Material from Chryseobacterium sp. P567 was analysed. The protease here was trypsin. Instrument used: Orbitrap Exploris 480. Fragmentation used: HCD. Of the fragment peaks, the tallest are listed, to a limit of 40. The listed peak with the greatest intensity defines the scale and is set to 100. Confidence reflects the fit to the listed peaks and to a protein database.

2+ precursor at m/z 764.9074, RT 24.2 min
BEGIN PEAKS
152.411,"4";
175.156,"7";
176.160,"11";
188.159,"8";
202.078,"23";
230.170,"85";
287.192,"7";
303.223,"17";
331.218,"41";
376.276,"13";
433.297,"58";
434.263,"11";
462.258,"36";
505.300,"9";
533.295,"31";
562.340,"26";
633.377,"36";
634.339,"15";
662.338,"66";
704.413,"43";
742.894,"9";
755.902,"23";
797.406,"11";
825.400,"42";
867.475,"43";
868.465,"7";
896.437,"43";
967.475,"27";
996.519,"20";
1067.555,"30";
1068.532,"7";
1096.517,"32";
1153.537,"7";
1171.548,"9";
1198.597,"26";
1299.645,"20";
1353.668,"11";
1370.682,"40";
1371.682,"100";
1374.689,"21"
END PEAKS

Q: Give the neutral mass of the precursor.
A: Evaluating 2 × (m/z − 1.00728) gives 1527.800 Da.

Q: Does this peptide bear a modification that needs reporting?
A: Yes, it has a TMT 6/10/11-plex tag on the N-terminus and a TMT 6/10/11-plex tag on K10.

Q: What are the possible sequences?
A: [TMT6plex]-TMAEYAAEGK[TMT6plex] (0.99)

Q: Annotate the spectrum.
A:
m/z 230.170: whole tag
m/z 303.223: a1+
m/z 331.218: b1+
m/z 376.276: y1+
m/z 433.297: y2+
m/z 434.263: a2+
m/z 462.258: b2+
m/z 505.300: a3+
m/z 533.295: b3+
m/z 562.340: y3+
m/z 633.377: y4+
m/z 634.339: a4+
m/z 662.338: b4+
m/z 704.413: y5+
m/z 755.902: p-H2O++
m/z 797.406: a5+
m/z 825.400: b5+
m/z 867.475: y6+
m/z 896.437: b6+
m/z 967.475: b7+
m/z 996.519: y7+
m/z 1067.555: y8+
m/z 1096.517: b8+
m/z 1153.537: b9+
m/z 1198.597: y9+

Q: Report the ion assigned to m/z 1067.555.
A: m/z 1067.555 is assigned as y8+, that is, the last 8 residues (AEYAAEGK), charge 1+.

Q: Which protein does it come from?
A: (Fe-S)-binding protein (EG352_13750, A0A1Z3W5K4, Chryseobacterium indologenes), residues 7 to 16; the same sequence is also encoded elsewhere (other genes: 5).

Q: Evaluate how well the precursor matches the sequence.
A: The theoretical m/z is 764.9077, which gives an error of -0.4 ppm.

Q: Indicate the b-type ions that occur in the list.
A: b1, b2, b3, b4, b5, b6, b7, b8 and b9.